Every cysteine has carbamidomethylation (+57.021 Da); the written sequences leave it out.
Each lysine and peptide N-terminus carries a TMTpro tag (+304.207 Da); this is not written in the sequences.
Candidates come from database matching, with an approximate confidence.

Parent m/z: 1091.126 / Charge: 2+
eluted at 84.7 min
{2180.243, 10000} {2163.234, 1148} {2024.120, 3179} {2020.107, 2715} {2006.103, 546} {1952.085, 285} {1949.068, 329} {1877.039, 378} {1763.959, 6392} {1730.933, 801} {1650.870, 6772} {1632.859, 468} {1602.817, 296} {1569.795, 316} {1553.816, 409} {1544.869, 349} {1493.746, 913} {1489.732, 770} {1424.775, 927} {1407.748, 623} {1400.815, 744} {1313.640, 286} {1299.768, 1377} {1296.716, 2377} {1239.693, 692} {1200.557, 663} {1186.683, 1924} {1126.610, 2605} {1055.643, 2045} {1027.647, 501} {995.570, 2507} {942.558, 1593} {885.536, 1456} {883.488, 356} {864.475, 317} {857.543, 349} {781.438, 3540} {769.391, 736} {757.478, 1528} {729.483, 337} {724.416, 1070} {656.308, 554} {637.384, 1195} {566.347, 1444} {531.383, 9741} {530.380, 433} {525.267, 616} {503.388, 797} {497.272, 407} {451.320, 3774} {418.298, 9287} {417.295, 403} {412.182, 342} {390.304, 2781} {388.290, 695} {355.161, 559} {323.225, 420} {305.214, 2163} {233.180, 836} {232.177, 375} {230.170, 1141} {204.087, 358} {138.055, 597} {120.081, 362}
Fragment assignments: 451.320 = y1; 566.347 = y2; 637.384 = y3; 724.416 = y4; 781.438 = y5; 995.570 = y7; 1126.610 = y8; 1239.693 = y9; 1296.716 = y10; 1424.775 = y11; 1553.816 = y12; 1650.870 = y13; 1763.959 = y14; 418.298 = b1; 531.383 = b2; 757.478 = b4; 885.536 = b5; 942.558 = b6; 1055.643 = b7; 1186.683 = b8; 1299.768 = b9; 1400.815 = b10; 1544.869 = b12; 1730.933 = b14; 864.475 = y6-H2O; 1407.748 = y11-NH3; 1632.859 = y13-H2O; 390.304 = a1; 503.388 = a2; 729.483 = a4; 857.543 = a5; 1027.647 = a7; 355.161 = int PEQ; 412.182 = int PEQG; 525.267 = int PEQGL; 656.308 = int PEQGLM; 305.214 = cleaved tag
Interpretation: ILPEQGLMLTGSADK
Certainty: 0.99
Could also be: -
Elemental formula: C84[13C]14H167N19[15N]4O29S
Theoretical neutral mass: 2180.2372 Da
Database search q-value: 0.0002
Organism: Rattus norvegicus
Observed mass: 2180.237 Da
Order not shown by the fragments: none

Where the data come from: Sample source (organism): Rattus norvegicus. Sample details: material: hippocampus; time: aged (70 weeks old at start); tmt mix: ethanol gavage and water gavage rats; fraction: 9. enzyme=trypsin. The mass spectrometer used for acquisition was Q Exactive HF.